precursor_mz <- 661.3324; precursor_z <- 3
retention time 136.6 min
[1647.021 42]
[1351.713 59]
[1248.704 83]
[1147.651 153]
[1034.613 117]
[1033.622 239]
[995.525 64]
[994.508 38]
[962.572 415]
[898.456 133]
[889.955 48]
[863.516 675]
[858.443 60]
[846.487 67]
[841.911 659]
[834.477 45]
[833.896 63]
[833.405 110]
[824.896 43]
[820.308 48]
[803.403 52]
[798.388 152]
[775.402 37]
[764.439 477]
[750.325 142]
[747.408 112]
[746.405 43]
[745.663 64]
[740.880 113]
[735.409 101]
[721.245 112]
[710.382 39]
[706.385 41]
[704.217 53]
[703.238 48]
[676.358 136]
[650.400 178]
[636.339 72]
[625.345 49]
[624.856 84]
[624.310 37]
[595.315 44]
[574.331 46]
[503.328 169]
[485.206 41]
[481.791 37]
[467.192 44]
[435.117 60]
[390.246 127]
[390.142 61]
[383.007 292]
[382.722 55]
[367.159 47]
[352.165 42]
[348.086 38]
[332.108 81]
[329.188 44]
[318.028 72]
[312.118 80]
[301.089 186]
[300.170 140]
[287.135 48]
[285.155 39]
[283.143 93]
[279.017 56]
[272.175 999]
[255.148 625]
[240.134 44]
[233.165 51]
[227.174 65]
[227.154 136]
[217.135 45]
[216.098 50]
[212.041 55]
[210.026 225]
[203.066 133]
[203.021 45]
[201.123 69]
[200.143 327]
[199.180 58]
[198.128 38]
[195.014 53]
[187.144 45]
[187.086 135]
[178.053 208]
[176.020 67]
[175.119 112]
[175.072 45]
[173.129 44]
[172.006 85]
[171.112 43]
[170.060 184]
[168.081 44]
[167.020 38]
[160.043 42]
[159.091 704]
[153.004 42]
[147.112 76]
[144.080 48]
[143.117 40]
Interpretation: WLSDECTNAVVNFLSRK
Estimated confidence: 99%
Elemental formula: C87H136N24O27S
Theoretical neutral mass: 1980.9727 Da
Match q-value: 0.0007
Residues whose order the peaks leave open: S15-R16
Fragment assignments:
147.112	y1
390.246	y3
503.328	y4
650.400	y5
764.439	y6
382.722	y6(2+)
863.516	y7
962.572	y8
481.791	y8(2+)
1033.622	y9
1147.651	y10
574.331	y10(2+)
1248.704	y11
624.856	y11(2+)
1351.713	y12
676.358	y12(2+)
740.880	y13(2+)
798.388	y14(2+)
841.911	y15(2+)
898.456	y16(2+)
300.170	b2
747.408	y6-NH3
846.487	y7-NH3
833.405	y15-NH3(2+)
272.175	a2
143.117	AV-CO internal
171.112	AV internal
173.129	LS-CO internal
175.072	SD-CO internal
201.123	LS internal
203.066	SD internal
216.098	TN internal
285.155	NAV internal
287.135	TNA internal
332.108	SDE internal
348.086	DEC internal
390.142	CTNA internal
435.117	SDEC internal
159.091	W immonium

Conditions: Organisms in this study: Homo sapiens and Mus musculus. The protease here was trypsin. The instrument used was Q Exactive.